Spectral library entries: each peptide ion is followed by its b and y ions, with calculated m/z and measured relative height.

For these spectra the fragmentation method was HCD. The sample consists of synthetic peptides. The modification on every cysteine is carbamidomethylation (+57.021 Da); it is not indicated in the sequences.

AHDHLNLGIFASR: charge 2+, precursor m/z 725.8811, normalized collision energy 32
1242.659 ... 59% = y11
1127.632 ... 76% = y10
990.573 ... 86% = y9
971.506 ... 5% = b9
877.489 ... 100% = y8
858.422 ... 8% = b8
801.400 ... 10% = b7
763.446 ... 30% = y7
690.363 ... 34% = y12(2+)
688.316 ... 12% = b6
650.362 ... 49% = y6
621.833 ... 23% = y11(2+)
593.341 ... 4% = y5
574.273 ... 17% = b5
564.320 ... 28% = y10(2+)
480.257 ... 17% = y4
461.189 ... 24% = b4
333.188 ... 3% = y3
324.130 ... 52% = b3
262.151 ... 4% = y2
209.103 ... 65% = b2
175.119 ... 17% = y1

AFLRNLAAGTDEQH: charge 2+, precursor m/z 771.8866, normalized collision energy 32
1387.696 ... 35% = b13
1259.638 ... 33% = b12
1130.595 ... 37% = b11
1055.475 ... 2% = y10
1015.568 ... 5% = b10
941.432 ... 1% = y9
914.521 ... 7% = b9
857.499 ... 18% = b8
828.348 ... 6% = y8
786.462 ... 21% = b7
757.311 ... 9% = y7
715.425 ... 9% = b6
686.274 ... 9% = y6
662.834 ... 2% = y12(2+)
630.323 ... 1% = b12(2+)
629.253 ... 2% = y5
606.292 ... 1% = y11(2+)
602.341 ... 4% = b5
565.801 ... 2% = b11(2+)
528.205 ... 5% = y4
488.298 ... 6% = b4
457.764 ... 1% = b9(2+)
413.178 ... 7% = y3
284.135 ... 8% = y2
219.113 ... 4% = b2
156.077 ... 100% = y1

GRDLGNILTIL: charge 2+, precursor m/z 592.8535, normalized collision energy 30
1053.605 ... 14% = b10
940.521 ... 100% = b9
839.473 ... 68% = b8
726.389 ... 83% = b7
613.305 ... 41% = b6
527.306 ... 2% = b10(2+)
499.262 ... 4% = b5
470.764 ... 52% = b9(2+)
442.241 ... 2% = b4
420.240 ... 11% = b8(2+)
363.698 ... 25% = b7(2+)
346.234 ... 6% = y3
307.156 ... 4% = b6(2+)
245.186 ... 58% = y2
132.102 ... 9% = y1

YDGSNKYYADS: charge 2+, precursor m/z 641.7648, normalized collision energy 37
1119.459 ... 5% = y10
1062.453 ... 3% = b9
1004.432 ... 13% = y9
991.416 ... 14% = b8
947.411 ... 4% = y8
860.378 ... 5% = y7
828.352 ... 73% = b7
746.336 ... 13% = y6
665.289 ... 73% = b6
618.241 ... 4% = y5
537.194 ... 13% = b5
455.177 ... 3% = y4
423.151 ... 4% = b4
414.680 ... 2% = b7(2+)
336.119 ... 23% = b3
292.114 ... 8% = y3
279.098 ... 100% = b2
221.077 ... 98% = y2
106.050 ... 74% = y1

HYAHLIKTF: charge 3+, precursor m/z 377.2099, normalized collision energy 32
735.394 ... 14% = b6
622.310 ... 39% = b5
621.397 ... 3% = y5
509.226 ... 87% = b4
508.313 ... 11% = y4
496.782 ... 2% = y8(2+)
482.772 ... 3% = b8(2+)
432.248 ... 3% = b7(2+)
415.250 ... 3% = y7(2+)
395.229 ... 32% = y3
379.732 ... 8% = y6(2+)
372.167 ... 98% = b3
368.200 ... 4% = b6(2+)
311.658 ... 22% = b5(2+)
301.130 ... 100% = b2
267.134 ... 24% = y2
255.116 ... 53% = b4(2+)
166.086 ... 74% = y1

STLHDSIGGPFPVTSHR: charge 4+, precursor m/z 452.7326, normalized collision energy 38
868.416 ... 12% = b9
843.447 ... 10% = y7
811.394 ... 1% = b8
754.373 ... 1% = b7
696.379 ... 100% = y6
641.289 ... 19% = b6
599.326 ... 32% = y5
554.257 ... 13% = b5
500.258 ... 68% = y4
483.238 ... 7% = b10(2+)
439.230 ... 8% = b4
422.227 ... 4% = y7(2+)
399.210 ... 17% = y3
348.693 ... 22% = y6(2+)
314.171 ... 1% = y8(3+)
312.178 ... 7% = y2
250.632 ... 1% = y4(2+)
189.087 ... 6% = b2
175.119 ... 38% = y1

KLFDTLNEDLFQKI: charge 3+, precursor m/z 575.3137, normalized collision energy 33
1336.678 ... 2% = b11
1189.610 ... 8% = b10
1076.526 ... 46% = b9
1006.520 ... 21% = y8
961.499 ... 6% = b8
892.477 ... 19% = y7
832.456 ... 25% = b7
798.419 ... 3% = y13(2+)
763.435 ... 37% = y6
718.413 ... 44% = b6
648.408 ... 34% = y5
605.329 ... 77% = b5
535.324 ... 77% = y4
504.282 ... 30% = b4
481.253 ... 4% = b8(2+)
389.255 ... 25% = b3
388.255 ... 28% = y3
324.708 ... 7% = y5(2+)
303.168 ... 3% = b5(2+)
268.166 ... 10% = y4(2+)
260.197 ... 100% = y2
242.186 ... 13% = b2
132.102 ... 20% = y1

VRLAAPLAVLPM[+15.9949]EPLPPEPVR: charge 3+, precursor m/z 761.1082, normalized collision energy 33
1587.929 ... 2% = b15
1390.740 ... 3% = y12
1377.792 ... 3% = b13
1277.656 ... 37% = y11
1180.603 ... 5% = y10
1033.568 ... 30% = y9
1004.661 ... 84% = b10
904.525 ... 100% = y8
891.577 ... 75% = b9
807.472 ... 7% = y7
792.509 ... 81% = b8
721.472 ... 20% = b7
695.874 ... 3% = y12(2+)
694.388 ... 85% = y6
639.332 ... 36% = y11(2+)
597.336 ... 17% = y5
511.335 ... 15% = b5
500.283 ... 4% = y4
446.292 ... 2% = b9(2+)
396.758 ... 28% = b8(2+)
371.240 ... 24% = y3
361.240 ... 5% = b7(2+)
347.698 ... 35% = y6(2+)
304.698 ... 16% = b6(2+)
299.171 ... 8% = y5(2+)
175.119 ... 12% = y1

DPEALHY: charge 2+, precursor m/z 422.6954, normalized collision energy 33
729.357 ... 4% = y6
632.304 ... 34% = y5
526.251 ... 3% = b5
503.261 ... 26% = y4
432.224 ... 20% = y3
413.167 ... 8% = b4
365.182 ... 51% = y6(2+)
342.130 ... 11% = b3
319.140 ... 100% = y2
213.087 ... 20% = b2
182.081 ... 22% = y1

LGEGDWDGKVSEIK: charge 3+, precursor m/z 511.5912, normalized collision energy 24
875.483 ... 1% = y8
773.310 ... 2% = b7
760.456 ... 2% = y7
710.341 ... 100% = y13(2+)
681.830 ... 35% = y12(2+)
637.288 ... 1% = b12(2+)
617.309 ... 24% = y11(2+)
588.798 ... 3% = y10(2+)
575.340 ... 2% = y5
531.285 ... 5% = y9(2+)
476.271 ... 2% = y4
472.204 ... 1% = b5
438.245 ... 1% = y8(2+)
380.732 ... 6% = y7(2+)
300.155 ... 3% = b3
260.197 ... 7% = y2
171.113 ... 10% = b2
147.113 ... 2% = y1

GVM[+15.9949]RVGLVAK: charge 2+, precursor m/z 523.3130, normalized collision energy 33
899.513 ... 43% = b9
889.529 ... 6% = y8
828.476 ... 72% = b8
742.493 ... 3% = y7
729.408 ... 84% = b7
616.324 ... 15% = b6
586.392 ... 6% = y6
559.302 ... 5% = b5
487.324 ... 9% = y5
460.234 ... 7% = b4
445.268 ... 5% = y8(2+)
430.302 ... 2% = y4
414.742 ... 4% = b8(2+)
365.207 ... 11% = b7(2+)
317.218 ... 17% = y3
308.665 ... 2% = b6(2+)
304.133 ... 2% = b3
218.150 ... 100% = y2
157.097 ... 9% = b2
147.113 ... 93% = y1